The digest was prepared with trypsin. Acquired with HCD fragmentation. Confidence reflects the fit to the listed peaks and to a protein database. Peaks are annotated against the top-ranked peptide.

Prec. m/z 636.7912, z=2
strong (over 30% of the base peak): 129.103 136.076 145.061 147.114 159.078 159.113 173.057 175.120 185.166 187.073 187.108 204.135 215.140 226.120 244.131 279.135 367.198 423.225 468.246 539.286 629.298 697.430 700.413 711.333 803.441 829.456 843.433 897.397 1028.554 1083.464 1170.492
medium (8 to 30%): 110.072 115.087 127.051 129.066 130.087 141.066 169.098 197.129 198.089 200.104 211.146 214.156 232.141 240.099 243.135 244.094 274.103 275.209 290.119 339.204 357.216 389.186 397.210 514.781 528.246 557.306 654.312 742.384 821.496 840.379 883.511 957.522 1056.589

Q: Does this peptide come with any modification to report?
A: The answer is no.

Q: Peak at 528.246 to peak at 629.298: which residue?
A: They sit 101.052 apart, and that matches threonine (T) (residue mass 101.048).

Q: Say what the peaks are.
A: {"147.114": "y1+", "397.210": "y3+", "528.246": "y4+", "629.298": "y5+", "742.384": "y6+", "843.433": "y7+", "173.057": "b2+", "129.103": "y1-H2O+", "130.087": "y1-NH3+", "145.061": "a2+", "274.103": "a3+", "136.076": "imm. Y"}

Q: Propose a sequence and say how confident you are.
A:
* GDEQTITMSYK - almost certain

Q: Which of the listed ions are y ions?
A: y1, y3, y4, y5, y6 and y7.

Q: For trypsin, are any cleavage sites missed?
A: No, none.